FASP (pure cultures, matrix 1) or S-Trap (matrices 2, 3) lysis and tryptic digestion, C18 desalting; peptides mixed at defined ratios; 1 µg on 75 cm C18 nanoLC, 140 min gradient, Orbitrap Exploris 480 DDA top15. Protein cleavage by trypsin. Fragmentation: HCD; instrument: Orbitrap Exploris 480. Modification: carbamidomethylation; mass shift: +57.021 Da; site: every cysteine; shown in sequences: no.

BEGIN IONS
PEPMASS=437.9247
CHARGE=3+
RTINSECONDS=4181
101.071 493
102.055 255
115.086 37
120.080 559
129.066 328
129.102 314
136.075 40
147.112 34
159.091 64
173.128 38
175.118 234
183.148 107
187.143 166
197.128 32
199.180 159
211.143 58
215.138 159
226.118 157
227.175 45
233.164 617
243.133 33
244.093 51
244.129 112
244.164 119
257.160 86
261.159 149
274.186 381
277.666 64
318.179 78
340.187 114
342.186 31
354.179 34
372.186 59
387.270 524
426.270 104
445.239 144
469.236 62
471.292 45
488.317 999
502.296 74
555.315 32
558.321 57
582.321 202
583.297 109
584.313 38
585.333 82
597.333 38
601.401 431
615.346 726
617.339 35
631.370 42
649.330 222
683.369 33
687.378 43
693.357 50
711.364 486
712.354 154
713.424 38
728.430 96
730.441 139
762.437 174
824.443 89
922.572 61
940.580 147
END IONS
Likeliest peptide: GADKPIELTIVR, probability 0.99
Monoisotopic mass: 1310.7558 Da; Precursor mass error: -2.7 ppm; Matched intensity: 57%; Backbone bonds with an ion: 10 of 11; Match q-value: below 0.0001; Order not shown by the fragments: G1-A2
Marked peaks: 488.32 = y4 | 387.27 = y3 | 101.07 = a2 | 711.36 = b7 | 601.40 = y5 | 274.19 = y2 | 129.07 = b2 | 102.06 = imm E | 175.12 = y1 | 582.32 = b6 | 187.14 = LT-CO internal | 215.14 = LT internal | 226.12 = b5-H2O^2 | 940.58 = y8 | 730.44 = y6 | 340.19 = PIE internal | 244.13 = DK internal | 183.15 = PI-CO internal | 824.44 = b8 | 257.16 = y2-NH3 | 469.24 = b5 | 922.57 = y8-H2O | 372.19 = b4 | 211.14 = PI internal | 244.09 = b3 | 693.36 = b7-H2O | 471.29 = y4-NH3 | 354.18 = b4-H2O | 683.37 = a7 | 243.13 = IE internal | 197.13 = LT-H2O internal
Probable co-eluting peptide: FLGIGGSPK (2+, m/z 438.25): 147.11 = y1 | 244.16 = y2 | 261.16 = b2 | 318.18 = b3 | 445.24 = y5 | 558.32 = y6 | 615.35 = y7 | 728.43 = y8